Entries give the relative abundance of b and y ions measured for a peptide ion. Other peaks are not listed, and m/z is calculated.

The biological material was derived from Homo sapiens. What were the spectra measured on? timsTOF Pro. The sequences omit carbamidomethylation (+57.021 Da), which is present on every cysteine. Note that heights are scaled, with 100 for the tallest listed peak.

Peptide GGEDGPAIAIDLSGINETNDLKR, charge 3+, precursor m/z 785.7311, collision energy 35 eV
1. 244.093 [60.5] <b3>
2. 359.120 [36.2] <b4>
3. 373.711 [34.0] <y6 2+>
4. 416.141 [36.2] <b5>
5. 416.298 [22.1] <y3>
6. 495.254 [29.8] <y8 2+>
7. 513.194 [23.8] <b6>
8. 531.325 [24.0] <y4>
9. 551.796 [22.4] <y9 2+>
10. 580.307 [41.2] <y10 2+>
11. 584.231 [49.4] <b7>
12. 623.823 [45.0] <y11 2+>
13. 645.368 [21.3] <y5>
14. 680.365 [30.9] <y12 2+>
15. 697.315 [44.5] <b8>
16. 737.878 [32.9] <y13 2+>
17. 746.416 [51.4] <y6>
18. 768.352 [48.1] <b9>
19. 794.420 [76.0] <y14 2+>
20. 829.939 [100.0] <y15 2+>
21. 875.458 [2.5] <y7>
22. 881.436 [24.6] <b10>
23. 886.481 [35.6] <y16 2+>
24. 922.000 [16.3] <y17 2+>
25. 970.526 [51.4] <y18 2+>
26. 989.501 [40.9] <y8>
27. 999.037 [67.1] <y19 2+>
28. 1056.550 [23.8] <y20 2+>
29. 1102.585 [17.1] <y9>
30. 1121.072 [27.6] <y21 2+>
31. 1159.607 [21.3] <y10>
32. 1246.639 [13.8] <y11>
33. 1253.601 [15.2] <b14>
34. 1359.723 [18.0] <y12>
35. 1474.750 [13.3] <y13>
36. 1587.834 [14.9] <y14>
37. 1658.871 [9.1] <y15>

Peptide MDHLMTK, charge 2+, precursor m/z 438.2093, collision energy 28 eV
1. 379.201 [43.7] <y3>
2. 384.134 [87.4] <b3>
3. 492.285 [65.9] <y4>
4. 497.218 [67.4] <b4>
5. 628.258 [100.0] <b5>
6. 629.344 [81.5] <y5>
7. 744.371 [6.7] <y6>

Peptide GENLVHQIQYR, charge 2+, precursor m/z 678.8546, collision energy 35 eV
1. 414.198 [78.2] <b4>
2. 466.241 [53.5] <y3>
3. 579.325 [44.1] <y4>
4. 650.326 [32.9] <b6>
5. 707.383 [30.0] <y5>
6. 778.384 [52.9] <b7>
7. 844.442 [100.0] <y6>
8. 943.511 [50.0] <y7>
9. 1056.595 [47.1] <y8>

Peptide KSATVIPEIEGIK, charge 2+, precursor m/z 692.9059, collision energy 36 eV
1. 317.218 [100.0] <y3>
2. 446.261 [81.7] <y4>
3. 559.345 [34.8] <y5>
4. 688.388 [64.0] <y6>
5. 697.424 [34.2] <b7>
6. 826.467 [42.1] <b8>

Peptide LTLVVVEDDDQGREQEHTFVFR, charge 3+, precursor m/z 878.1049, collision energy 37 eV
1. 328.223 [85.6] <b3>
2. 427.292 [69.0] <b4>
3. 596.791 [100.0] <y9 2+>
4. 669.372 [66.2] <y5>
5. 767.381 [66.9] <y12 2+>
6. 806.431 [51.8] <y6>
7. 869.498 [28.8] <b8>
8. 882.408 [39.6] <y14 2+>
9. 935.473 [31.7] <y7>
10. 939.922 [58.3] <y15 2+>
11. 1004.443 [84.9] <y16 2+>
12. 1053.977 [93.5] <y17 2+>
13. 1103.512 [43.9] <y18 2+>
14. 1153.046 [88.5] <y19 2+>
15. 1209.588 [87.1] <y20 2+>
16. 1260.112 [45.3] <y21 2+>

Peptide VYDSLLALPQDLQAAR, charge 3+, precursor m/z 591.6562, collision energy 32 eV
1. 558.336 [100.0] <y5>
2. 673.363 [35.7] <y6>
3. 762.403 [60.2] <b7>
4. 801.421 [83.7] <y7>
5. 898.474 [29.6] <y8>

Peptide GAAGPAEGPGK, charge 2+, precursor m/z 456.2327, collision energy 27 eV
1. 204.134 [99.3] <y2>
2. 301.187 [100.0] <y3>
3. 554.257 [53.2] <b7>
4. 611.278 [46.8] <b8>
5. 708.331 [57.5] <b9>

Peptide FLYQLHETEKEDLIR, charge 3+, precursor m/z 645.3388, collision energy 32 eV
1. 261.160 [39.5] <b2>
2. 401.287 [33.3] <y3>
3. 424.223 [52.9] <b3>
4. 516.314 [28.1] <y4>
5. 635.325 [24.3] <y10 2+>
6. 645.330 [49.0] <b10 2+>
7. 645.357 [50.0] <y5>
8. 691.867 [54.8] <y11 2+>
9. 755.897 [54.3] <y12 2+>
10. 773.452 [39.5] <y6>
11. 802.425 [40.9] <b6>
12. 837.428 [100.0] <y13 2+>
13. 893.970 [35.7] <y14 2+>
14. 902.494 [35.7] <y7>
15. 1003.542 [24.3] <y8>
16. 1132.584 [24.3] <y9>
17. 1161.557 [29.1] <b9>
18. 1269.643 [33.8] <y10>
19. 1382.727 [67.6] <y11>

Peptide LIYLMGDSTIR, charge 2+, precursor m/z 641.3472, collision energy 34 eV
1. 389.251 [22.7] <y3>
2. 390.239 [56.5] <b3>
3. 476.283 [24.2] <y4>
4. 503.323 [22.2] <b4>
5. 591.310 [33.1] <y5>
6. 634.363 [8.3] <b5>
7. 648.331 [71.7] <y6>
8. 691.385 [12.9] <b6>
9. 779.372 [100.0] <y7>
10. 892.456 [39.9] <y8>
11. 893.444 [28.5] <b8>
12. 1055.519 [49.5] <y9>